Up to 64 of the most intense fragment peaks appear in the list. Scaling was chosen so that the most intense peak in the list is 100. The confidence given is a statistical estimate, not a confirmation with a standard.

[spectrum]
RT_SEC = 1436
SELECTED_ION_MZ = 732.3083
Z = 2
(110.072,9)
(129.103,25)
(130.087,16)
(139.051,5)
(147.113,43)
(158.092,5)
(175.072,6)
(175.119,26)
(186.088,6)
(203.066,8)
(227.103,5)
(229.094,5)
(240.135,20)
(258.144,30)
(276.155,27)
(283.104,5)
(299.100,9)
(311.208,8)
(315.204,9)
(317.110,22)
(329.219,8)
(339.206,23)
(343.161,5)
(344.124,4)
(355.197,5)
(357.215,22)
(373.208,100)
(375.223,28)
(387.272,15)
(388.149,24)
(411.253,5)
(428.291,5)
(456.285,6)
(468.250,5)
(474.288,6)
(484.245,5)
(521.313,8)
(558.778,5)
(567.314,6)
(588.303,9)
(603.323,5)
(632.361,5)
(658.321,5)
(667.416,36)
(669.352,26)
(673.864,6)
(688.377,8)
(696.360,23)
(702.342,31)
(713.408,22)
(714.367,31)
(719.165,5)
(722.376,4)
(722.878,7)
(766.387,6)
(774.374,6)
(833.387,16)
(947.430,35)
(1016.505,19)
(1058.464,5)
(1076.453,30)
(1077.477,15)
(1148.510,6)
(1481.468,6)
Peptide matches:
#1 DSNAENMNSQPEK, confident
Molecular formula: C56H90N18O26S
From protein: Opioid growth factor receptor-like protein 1 (OGFRL1, Q5TC84)
Position in protein: 397-409
Protein's organism: Homo sapiens
Precursor neutral mass: 1462.602 Da
Residues the ladder does not order: D1-S2, S9-Q10
Ion assignments: 147.11 y1+ +K, 276.16 y2+ +E, 373.21 y3+ +P, 588.30 y5+ +SQ, 702.34 y6+ +N, 833.39 y7+ +M, 947.43 y8+ +N, 1076.45 y9+ +E, 203.07 b2+ +DS, 317.11 b3+ +N, 388.15 b4+ +A, 129.10 y1-H2O+, 130.09 y1-NH3+, 258.14 y2-H2O+, 355.20 y3-H2O+, 484.25 y4-NH3+, 343.16 y6-NH3++, 1058.46 y9-H2O+, 299.10 b3-H2O+, 175.07 a2+, 158.09 internal NA-CO, 186.09 internal NA, 227.10 internal PE

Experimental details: Material from Homo sapiens was analysed. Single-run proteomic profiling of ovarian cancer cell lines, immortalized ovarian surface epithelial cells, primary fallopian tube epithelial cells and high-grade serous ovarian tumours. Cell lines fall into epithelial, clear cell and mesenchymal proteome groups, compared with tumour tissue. Sample conditions: material: cell line; strain: DOV13. The peptides come from proteins digested with trypsin. Note that fragmentation was by HCD.